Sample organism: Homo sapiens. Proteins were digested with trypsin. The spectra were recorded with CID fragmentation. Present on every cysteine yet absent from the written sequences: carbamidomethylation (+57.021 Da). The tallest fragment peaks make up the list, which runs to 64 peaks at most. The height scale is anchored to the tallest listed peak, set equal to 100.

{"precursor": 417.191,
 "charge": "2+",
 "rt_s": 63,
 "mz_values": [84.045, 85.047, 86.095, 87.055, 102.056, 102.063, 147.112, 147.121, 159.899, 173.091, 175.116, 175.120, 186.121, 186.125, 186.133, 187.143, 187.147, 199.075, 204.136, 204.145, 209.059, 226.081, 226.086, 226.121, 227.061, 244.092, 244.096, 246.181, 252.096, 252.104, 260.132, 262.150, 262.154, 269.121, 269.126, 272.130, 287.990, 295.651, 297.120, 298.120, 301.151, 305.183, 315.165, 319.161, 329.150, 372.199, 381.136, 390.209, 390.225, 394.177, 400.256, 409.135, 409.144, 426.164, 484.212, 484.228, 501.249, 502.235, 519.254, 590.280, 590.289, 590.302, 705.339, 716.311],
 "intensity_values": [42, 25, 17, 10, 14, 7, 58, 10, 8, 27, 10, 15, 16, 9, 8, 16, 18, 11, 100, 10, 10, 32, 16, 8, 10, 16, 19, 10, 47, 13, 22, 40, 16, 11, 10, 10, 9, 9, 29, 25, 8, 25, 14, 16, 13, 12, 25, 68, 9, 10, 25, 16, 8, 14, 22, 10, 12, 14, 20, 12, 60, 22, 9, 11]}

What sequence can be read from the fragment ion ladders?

Precursor m/z 417.191 at 2+ works out to 832.367 Da neutral mass.

Reading the y ions from the C-terminus, with water plus a proton (19.018) as the start:
y1 175.120: +156.102 = R
y2 262.150: +87.030 = S
y3 390.209: +128.059 = Q
y4 519.254: +129.045 = E
y5 590.289: +71.035 = A
Delta (MH+ - last y): 243.09 = maybe D + Q, or E + N, or G + W; order not shown

Combined: <243.09>AEQSR. These steps give only the mass of each gap.

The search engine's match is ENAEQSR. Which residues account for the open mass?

The gap of 243.09 is EN, calculated 243.086.
The whole peptide comes to 832.368 Da, against 832.367 measured.

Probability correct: 0.98
Ion assignments: y_1 at 175.120 | y_2 at 262.150 | y_3 at 390.209 | y_4 at 519.254 | y_4++ at 260.132 | y_5 at 590.289 | y_5++ at 295.651 | b_2 at 244.092 | y_3-H2O at 372.199 | y_4-H2O at 501.249 | y_4-NH3 at 502.235 | b_2-H2O at 226.081 | b_3-H2O at 297.120 | b_4-H2O at 426.164 | a_1 at 102.056 | imm E-H2O at 84.045 | imm N at 87.055